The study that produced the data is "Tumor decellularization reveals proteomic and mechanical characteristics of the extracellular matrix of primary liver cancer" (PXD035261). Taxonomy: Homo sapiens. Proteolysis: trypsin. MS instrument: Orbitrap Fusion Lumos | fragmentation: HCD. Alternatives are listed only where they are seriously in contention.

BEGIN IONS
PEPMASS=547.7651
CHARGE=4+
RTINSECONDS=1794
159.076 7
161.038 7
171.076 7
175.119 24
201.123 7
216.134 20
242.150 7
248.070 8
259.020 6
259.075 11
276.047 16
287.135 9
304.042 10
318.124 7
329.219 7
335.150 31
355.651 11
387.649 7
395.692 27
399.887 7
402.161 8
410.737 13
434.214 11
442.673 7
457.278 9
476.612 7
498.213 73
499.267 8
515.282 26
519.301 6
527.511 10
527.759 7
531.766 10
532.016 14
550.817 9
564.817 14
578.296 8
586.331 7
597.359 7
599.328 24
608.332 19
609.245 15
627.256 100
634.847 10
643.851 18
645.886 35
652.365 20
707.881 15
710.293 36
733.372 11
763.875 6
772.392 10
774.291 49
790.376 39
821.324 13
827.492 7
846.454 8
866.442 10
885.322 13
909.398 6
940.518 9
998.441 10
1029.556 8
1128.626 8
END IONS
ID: SKIQKLESDVSAQM[Oxidation]EYC[Carbamidomethyl]R
Assignment confidence: near certain, 99%
Elemental formula: C90H150N26O33S2
Monoisotopic mass: 2187.0300 Da
Error: +0.6 ppm
Bonds covered: 13 of 17
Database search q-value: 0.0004
Protein match: Fibrinogen beta chain (FGB, P02675)
Measured neutral mass: 2187.031 Da
Stretches of unproven order: S1-K2, K5-E7, S8-D9
Peaks accounted for: 627.26 = y4, 498.21 = y3, 774.29 = y5, 710.29 = y5-CH4SO, 335.15 = y2, 515.28 = b9++, 599.33 = b11-H2O++, 175.12 = y1, 216.13 = b2, 608.33 = b11++, 643.85 = b12++, 609.25 = y4-H2O, 707.88 = b13++, 532.02 = p-CH4SO++++ isotope, 564.82 = b10++, 885.32 = y6-NH3, 355.65 = y5-CH4SO++, 772.39 = b14-H2O++, 634.85 = b12-H2O++, 531.77 = p-CH4SO++++, 457.28 = b4, 287.14 = int(SAQ), 1128.63 = b10, 1029.56 = b9, 387.65 = y5++, 442.67 = y6-H2O++, 242.15 = int(IQ), 329.22 = b3, 318.12 = y2-NH3, 159.08 = int(SA), 827.49 = b7